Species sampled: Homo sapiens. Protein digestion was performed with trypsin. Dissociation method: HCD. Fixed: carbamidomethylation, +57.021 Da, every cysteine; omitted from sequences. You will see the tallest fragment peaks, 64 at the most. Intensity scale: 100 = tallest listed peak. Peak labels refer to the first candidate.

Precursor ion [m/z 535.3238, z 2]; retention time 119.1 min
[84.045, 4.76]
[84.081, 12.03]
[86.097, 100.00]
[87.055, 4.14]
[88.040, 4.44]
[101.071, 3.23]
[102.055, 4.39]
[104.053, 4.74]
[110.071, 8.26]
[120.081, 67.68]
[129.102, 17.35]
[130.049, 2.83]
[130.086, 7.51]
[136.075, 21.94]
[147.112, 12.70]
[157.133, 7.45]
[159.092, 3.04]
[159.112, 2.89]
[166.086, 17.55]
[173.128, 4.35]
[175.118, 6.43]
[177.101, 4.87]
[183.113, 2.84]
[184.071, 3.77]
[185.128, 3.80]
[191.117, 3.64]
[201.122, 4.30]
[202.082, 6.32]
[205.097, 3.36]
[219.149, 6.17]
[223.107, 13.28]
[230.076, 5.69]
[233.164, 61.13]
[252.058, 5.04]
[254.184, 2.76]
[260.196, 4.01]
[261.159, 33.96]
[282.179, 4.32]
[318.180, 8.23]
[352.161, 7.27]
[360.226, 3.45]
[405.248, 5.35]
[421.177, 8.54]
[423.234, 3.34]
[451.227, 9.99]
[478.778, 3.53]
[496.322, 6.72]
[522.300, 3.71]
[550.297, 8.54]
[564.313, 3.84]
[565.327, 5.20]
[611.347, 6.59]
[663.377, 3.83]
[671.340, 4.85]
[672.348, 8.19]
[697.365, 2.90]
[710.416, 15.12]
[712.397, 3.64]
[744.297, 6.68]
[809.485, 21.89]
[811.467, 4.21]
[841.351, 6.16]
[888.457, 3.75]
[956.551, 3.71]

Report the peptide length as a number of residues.
Residues: 9.

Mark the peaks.
86.097	immonium L/I
120.081	immonium F
233.164	a2
261.159	b2
809.485	y7
129.102	y1-H2O
710.416	y6
147.112	y1
84.081	immonium K-NH3
451.227	int. VVDH
110.071	immonium H
130.086	y1-NH3
352.161	int. VDH
496.322	y4
611.347	y5
405.248	y7(2+)
88.040	immonium D
260.196	y2
956.551	y8
478.778	y8(2+)
360.226	b3

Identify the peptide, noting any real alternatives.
{"LFVVDHVIK": "near certain"}

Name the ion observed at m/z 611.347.
Ion: y5. m/z: 611.347. Corresponds to the last 5 residues (DHVIK), charge 1+.

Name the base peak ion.
m/z 86.097 represents immonium L/I, namely the immonium ion of leucine or isoleucine.

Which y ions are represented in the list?
y1, y2, y4, y5, y6, y7 and y8.